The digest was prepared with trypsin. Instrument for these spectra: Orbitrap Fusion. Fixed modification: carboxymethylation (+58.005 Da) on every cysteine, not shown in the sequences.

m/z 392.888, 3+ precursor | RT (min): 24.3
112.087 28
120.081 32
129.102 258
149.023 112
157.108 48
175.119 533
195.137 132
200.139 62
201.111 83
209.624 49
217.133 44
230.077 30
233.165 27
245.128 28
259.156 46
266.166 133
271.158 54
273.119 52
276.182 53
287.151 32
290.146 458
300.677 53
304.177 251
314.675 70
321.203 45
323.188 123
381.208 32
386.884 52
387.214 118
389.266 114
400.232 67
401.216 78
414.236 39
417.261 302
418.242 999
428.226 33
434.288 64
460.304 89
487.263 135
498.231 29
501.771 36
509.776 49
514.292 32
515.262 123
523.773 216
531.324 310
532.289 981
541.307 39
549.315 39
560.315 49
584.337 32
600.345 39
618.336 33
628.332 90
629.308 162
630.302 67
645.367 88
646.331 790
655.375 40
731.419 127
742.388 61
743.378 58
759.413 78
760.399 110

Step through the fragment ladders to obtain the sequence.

Precursor m/z 392.888, charge 3+, neutral mass 1175.642 Da.

We read the y series from the C-terminus, starting from water plus a proton (19.018):
y1 175.119: +156.101 = R
y2 290.146: +115.027 = D
y3 418.242: +128.096 = K
y4 531.324: +113.082 = L/I
y5 645.367: +114.043 = N
y6 760.399: +115.032 = D
What is left from the last y ion to MH+: 416.25 = a gap of unknown composition

The b series goes from the N-terminus, and its starting value is a proton (1.007):
b2 304.177: +303.170 = possibly F + R
b3 417.261: +113.084 = L/I
b4 532.289: +115.028 = D
b5 646.331: +114.042 = N
b6 759.413: +113.082 = L/I
Last b ion to MH+ minus water: 399.23 = a gap of unknown composition

These singly charged ions give only part of the sequence: [303.170]LDNLKDR. L is written for L/I.

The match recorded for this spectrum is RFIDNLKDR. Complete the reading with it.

303.170 Da is RF, whose residues add up to 303.170.
Peptide mass: 1175.641 Da (calculated).

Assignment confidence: 99%
Fragment annotation: 175.119 y_1, 290.146 y_2, 418.242 y_3, 209.624 y_3++, 531.324 y_4, 266.166 y_4++, 645.367 y_5, 323.188 y_5++, 760.399 y_6, 304.177 b_2, 417.261 b_3, 532.289 b_4, 646.331 b_5, 759.413 b_6, 501.771 b_8++, 157.108 y_1-H2O, 273.119 y_2-NH3, 401.216 y_3-NH3, 201.111 y_3-NH3++, 314.675 y_5-NH3++, 287.151 b_2-NH3, 400.232 b_3-NH3, 515.262 b_4-NH3, 629.308 b_5-NH3, 742.388 b_6-NH3, 276.182 a_2, 389.266 a_3, 618.336 a_5, 731.419 a_6, 386.884 prec-H2O+++, 387.214 prec-NH3+++, 230.077 DN internal, 112.087 imm. R-NH3, 120.081 imm. F